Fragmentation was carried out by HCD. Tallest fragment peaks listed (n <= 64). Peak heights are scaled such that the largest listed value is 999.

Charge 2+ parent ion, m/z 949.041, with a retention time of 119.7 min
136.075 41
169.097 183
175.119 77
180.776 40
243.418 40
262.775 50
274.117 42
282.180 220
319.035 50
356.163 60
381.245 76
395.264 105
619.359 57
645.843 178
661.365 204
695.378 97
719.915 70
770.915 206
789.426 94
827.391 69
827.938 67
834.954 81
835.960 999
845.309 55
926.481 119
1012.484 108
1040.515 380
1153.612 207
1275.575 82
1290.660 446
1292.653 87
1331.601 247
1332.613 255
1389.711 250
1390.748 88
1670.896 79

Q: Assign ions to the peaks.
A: 835.960 (y14++), 1290.660 (y10+), 1040.515 (y8+), 1389.711 (y11+), 282.180 (internal LPA), 1153.612 (y9+), 661.365 (y5+), 169.097 (internal PA), 645.843 (y10++), 926.481 (y7+), 395.264 (b4+), 695.378 (y11++), 789.426 (y6+), 1670.896 (y14+), 175.119 (y1+)

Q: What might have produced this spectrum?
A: LLPAIVHINHQPFLER (0.99)

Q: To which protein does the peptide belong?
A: Probable ATP-dependent RNA helicase DDX5 (DDX5, P17844), residues 149 to 164.

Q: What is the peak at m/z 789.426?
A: At m/z 789.426: y6+, corresponding to the last 6 residues (QPFLER), charge 1+.

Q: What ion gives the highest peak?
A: For m/z 835.960, the assignment is y14++: the last 14 residues (PAIVHINHQPFLER), charge 2+.